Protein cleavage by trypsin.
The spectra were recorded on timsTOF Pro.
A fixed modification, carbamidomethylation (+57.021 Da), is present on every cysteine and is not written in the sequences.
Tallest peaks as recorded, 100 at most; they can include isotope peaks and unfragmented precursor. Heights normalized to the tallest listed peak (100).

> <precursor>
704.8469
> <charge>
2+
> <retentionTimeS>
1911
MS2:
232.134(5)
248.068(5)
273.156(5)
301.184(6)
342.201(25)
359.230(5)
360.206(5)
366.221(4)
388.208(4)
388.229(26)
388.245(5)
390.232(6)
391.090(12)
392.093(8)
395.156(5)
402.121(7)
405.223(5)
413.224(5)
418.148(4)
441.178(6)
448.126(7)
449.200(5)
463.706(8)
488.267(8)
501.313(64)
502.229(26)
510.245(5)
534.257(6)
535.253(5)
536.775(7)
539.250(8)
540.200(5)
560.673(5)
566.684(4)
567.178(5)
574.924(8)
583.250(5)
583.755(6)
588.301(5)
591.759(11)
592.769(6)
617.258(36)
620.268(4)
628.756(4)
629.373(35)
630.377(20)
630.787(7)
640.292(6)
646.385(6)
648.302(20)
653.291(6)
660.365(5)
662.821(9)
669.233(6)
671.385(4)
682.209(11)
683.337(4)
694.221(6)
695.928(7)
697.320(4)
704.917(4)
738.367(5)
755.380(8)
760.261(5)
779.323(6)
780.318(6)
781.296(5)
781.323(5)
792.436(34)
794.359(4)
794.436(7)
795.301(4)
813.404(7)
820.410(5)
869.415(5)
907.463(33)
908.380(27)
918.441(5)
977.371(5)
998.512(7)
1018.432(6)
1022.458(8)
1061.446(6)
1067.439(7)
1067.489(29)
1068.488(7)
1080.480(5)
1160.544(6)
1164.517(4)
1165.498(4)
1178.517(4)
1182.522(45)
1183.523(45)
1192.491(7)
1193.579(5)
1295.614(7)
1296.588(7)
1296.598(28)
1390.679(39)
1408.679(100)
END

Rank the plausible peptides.
LLDCDYQLGVGR
Conf.: confident, 99%
Also possible: none in contention

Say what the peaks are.
342.201 -> b3, 388.208 -> y7-NH3^2, 388.229 -> y4, 391.090 -> internal DCD, 501.313 -> y5, 502.229 -> b4, 534.257 -> y9^2, 583.250 -> y10-NH3^2, 583.755 -> y10-NH3^2 M+1, 591.759 -> y10^2, 617.258 -> b5, 629.373 -> y6, 630.377 -> y6 M+1, 648.302 -> y11^2, 792.436 -> y7, 907.463 -> y8, 908.380 -> b7, 1061.446 -> b9-NH3, 1067.489 -> y9, 1068.488 -> y9 M+1, 1160.544 -> b10-NH3, 1164.517 -> y10-H2O, 1165.498 -> y10-NH3, 1182.522 -> y10, 1183.523 -> y10 M+1, 1295.614 -> y11, 1408.679 -> parent

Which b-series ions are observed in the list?
b3, b4, b5 and b7.